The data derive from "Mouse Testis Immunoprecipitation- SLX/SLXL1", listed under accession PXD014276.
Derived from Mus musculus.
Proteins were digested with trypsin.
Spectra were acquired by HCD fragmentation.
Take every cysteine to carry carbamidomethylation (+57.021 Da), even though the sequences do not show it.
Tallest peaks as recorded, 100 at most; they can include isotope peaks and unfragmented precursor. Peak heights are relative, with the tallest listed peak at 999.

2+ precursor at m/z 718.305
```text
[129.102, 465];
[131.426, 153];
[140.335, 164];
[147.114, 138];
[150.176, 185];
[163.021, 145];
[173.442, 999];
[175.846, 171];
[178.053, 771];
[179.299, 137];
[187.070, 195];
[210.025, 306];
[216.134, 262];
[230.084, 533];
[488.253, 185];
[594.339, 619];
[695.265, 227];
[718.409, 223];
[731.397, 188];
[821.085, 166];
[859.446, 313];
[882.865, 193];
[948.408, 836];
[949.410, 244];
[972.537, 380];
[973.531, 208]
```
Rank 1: DAVSDPGVGSCDEK - fairly confident, 90%
Modified residues: only the fixed ones
From protein: SANT and BTB domain regulator of class switch recombination (Sanbr, Q68FF0)
Protein positions: 501-514
Species: Mus musculus
Neutral mass: 1434.595 Da
Explained peaks: 129.10 is y1-H2O; 147.11 is y1; 187.07 is b2; 695.27 is y6; 948.41 is y9; 949.41 is y9 isotope